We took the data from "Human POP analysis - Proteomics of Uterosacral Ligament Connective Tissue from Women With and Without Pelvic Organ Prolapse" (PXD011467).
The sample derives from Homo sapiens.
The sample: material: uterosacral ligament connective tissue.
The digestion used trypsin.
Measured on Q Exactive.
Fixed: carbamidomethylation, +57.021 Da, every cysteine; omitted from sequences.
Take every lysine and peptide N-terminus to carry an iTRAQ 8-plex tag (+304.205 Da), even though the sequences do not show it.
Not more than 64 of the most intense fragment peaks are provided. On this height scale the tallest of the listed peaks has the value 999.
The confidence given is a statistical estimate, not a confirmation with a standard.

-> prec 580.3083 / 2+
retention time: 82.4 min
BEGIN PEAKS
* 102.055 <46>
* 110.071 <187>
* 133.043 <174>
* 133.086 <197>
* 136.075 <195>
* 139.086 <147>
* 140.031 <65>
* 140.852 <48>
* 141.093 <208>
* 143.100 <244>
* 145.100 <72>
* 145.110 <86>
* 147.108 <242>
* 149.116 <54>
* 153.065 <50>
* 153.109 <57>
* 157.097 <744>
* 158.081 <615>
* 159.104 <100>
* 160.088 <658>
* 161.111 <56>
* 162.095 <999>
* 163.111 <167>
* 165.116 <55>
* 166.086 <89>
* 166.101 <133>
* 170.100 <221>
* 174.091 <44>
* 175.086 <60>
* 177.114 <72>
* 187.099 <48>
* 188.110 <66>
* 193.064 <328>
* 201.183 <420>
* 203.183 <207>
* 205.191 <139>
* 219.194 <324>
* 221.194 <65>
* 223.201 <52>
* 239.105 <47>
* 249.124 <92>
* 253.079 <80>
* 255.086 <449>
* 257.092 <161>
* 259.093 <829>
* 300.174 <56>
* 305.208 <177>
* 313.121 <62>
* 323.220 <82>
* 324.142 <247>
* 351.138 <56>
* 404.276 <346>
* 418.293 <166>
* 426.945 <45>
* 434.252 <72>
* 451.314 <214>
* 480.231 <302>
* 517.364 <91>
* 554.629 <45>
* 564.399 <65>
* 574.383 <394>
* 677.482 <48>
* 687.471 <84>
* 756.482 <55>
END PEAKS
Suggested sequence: VLGLCM(+15.99)F (0.85); or anything else (0.15)
Chemical formula: C45[13C]7H86N11[15N]O13S2; Mass error: -5.5 ppm; Explained intensity: 11%; Observed mass: 1158.602 Da
Peak identities:
BEGIN PEAKS
* 102.055 <46> (n/a)
* 110.071 <187> (n/a)
* 133.043 <174> (immonium C(cam))
* 133.086 <197> (n/a)
* 136.075 <195> (n/a)
* 139.086 <147> (n/a)
* 140.031 <65> (n/a)
* 140.852 <48> (n/a)
* 141.093 <208> (n/a)
* 143.100 <244> (n/a)
* 145.100 <72> (n/a)
* 145.110 <86> (n/a)
* 147.108 <242> (n/a)
* 149.116 <54> (n/a)
* 153.065 <50> (n/a)
* 153.109 <57> (n/a)
* 157.097 <744> (n/a)
* 158.081 <615> (n/a)
* 159.104 <100> (n/a)
* 160.088 <658> (n/a)
* 161.111 <56> (n/a)
* 162.095 <999> (n/a)
* 163.111 <167> (n/a)
* 165.116 <55> (n/a)
* 166.086 <89> (y1+)
* 166.101 <133> (n/a)
* 170.100 <221> (n/a)
* 174.091 <44> (n/a)
* 175.086 <60> (n/a)
* 177.114 <72> (n/a)
* 187.099 <48> (n/a)
* 188.110 <66> (n/a)
* 193.064 <328> (n/a)
* 201.183 <420> (n/a)
* 203.183 <207> (n/a)
* 205.191 <139> (n/a)
* 219.194 <324> (n/a)
* 221.194 <65> (n/a)
* 223.201 <52> (n/a)
* 239.105 <47> (n/a)
* 249.124 <92> (y2-CH4SO+)
* 253.079 <80> (n/a)
* 255.086 <449> (n/a)
* 257.092 <161> (n/a)
* 259.093 <829> (n/a)
* 300.174 <56> (n/a)
* 305.208 <177> (n/a)
* 313.121 <62> (y2+)
* 323.220 <82> (n/a)
* 324.142 <247> (n/a)
* 351.138 <56> (n/a)
* 404.276 <346> (b1+)
* 418.293 <166> (n/a)
* 426.945 <45> (n/a)
* 434.252 <72> (n/a)
* 451.314 <214> (n/a)
* 480.231 <302> (n/a)
* 517.364 <91> (b2+)
* 554.629 <45> (n/a)
* 564.399 <65> (n/a)
* 574.383 <394> (b3+)
* 677.482 <48> (n/a)
* 687.471 <84> (b4+)
* 756.482 <55> (n/a)
END PEAKS